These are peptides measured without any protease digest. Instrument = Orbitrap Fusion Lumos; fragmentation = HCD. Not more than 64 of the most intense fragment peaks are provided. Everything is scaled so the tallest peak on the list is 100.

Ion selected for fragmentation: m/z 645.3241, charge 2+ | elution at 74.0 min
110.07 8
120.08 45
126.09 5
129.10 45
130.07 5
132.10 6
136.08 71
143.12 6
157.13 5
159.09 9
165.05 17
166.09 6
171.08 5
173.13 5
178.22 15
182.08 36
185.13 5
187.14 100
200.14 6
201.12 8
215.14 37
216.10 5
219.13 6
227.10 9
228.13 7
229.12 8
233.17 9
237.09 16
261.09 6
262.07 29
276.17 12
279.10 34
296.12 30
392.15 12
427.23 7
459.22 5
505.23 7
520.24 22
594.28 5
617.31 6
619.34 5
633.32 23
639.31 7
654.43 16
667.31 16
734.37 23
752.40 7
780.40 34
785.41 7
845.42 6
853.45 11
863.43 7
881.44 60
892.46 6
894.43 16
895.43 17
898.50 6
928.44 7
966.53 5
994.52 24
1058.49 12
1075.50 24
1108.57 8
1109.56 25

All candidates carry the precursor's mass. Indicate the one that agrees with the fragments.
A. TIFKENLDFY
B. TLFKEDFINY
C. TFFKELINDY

TLFKEDFINY, candidate B. Matched ions (b and y): 6 for A, 10 for B and 2 for C.

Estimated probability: 99%
Interpreted peaks: 120.08: imm F, 136.08: imm Y, 182.08: y1, 187.14: a2, 200.14: int IN-CO, 215.14: b2, 228.13: int IN, 276.17: int FK, 279.10: y2-NH3, 296.12: y2, 392.15: int EDF, 505.23: int EDFI, 520.24: int FKED, 619.34: b5, 734.37: b6, 853.45: a7, 863.43: b7-H2O, 881.44: b7, 928.44: y7, 966.53: a8, 994.52: b8, 1058.49: y8-NH3, 1075.50: y8, 1108.57: b9